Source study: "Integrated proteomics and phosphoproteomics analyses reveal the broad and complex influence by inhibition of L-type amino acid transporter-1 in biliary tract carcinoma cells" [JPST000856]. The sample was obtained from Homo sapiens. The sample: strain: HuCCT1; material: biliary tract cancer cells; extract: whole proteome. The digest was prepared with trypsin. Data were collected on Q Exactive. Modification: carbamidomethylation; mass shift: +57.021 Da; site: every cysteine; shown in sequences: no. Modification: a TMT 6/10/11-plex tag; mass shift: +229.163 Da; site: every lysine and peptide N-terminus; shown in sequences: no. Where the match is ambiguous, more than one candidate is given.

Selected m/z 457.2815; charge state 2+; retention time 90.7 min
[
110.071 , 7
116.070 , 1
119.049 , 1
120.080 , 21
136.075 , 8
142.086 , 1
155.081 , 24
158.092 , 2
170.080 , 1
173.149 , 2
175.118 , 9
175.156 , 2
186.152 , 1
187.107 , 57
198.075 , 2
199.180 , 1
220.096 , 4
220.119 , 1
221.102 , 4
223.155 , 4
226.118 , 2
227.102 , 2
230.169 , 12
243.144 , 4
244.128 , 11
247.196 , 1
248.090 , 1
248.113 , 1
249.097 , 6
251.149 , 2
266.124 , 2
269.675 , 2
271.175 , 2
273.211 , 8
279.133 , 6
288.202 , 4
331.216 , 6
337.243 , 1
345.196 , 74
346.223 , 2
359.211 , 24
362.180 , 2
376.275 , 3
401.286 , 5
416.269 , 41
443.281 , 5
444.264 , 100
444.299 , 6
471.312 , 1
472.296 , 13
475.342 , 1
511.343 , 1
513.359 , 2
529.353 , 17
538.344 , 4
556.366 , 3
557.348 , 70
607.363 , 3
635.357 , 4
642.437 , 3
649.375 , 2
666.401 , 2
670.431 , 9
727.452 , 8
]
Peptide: N(deam)VIIGPA
Reliability: 95%
Other possibilities: nothing close
Molecular formula: C39[13C]4H73N8[15N]O12; Monoisotopic mass: 912.5483 Da; Mass error: +0.1 ppm; Share of listed intensity explained: 68%; Backbone bonds with an ion: 5 of 6; Observed mass: 912.548 Da
Annotated peaks: 155.081 -> int GP, 187.107 -> y2, 226.118 -> y3-H2O, 230.169 -> intact tag, 244.128 -> y3, 345.196 -> b1, 416.269 -> a2, 444.264 -> b2, 529.353 -> a3, 557.348 -> b3, 642.437 -> a4, 670.431 -> b4, 727.452 -> b5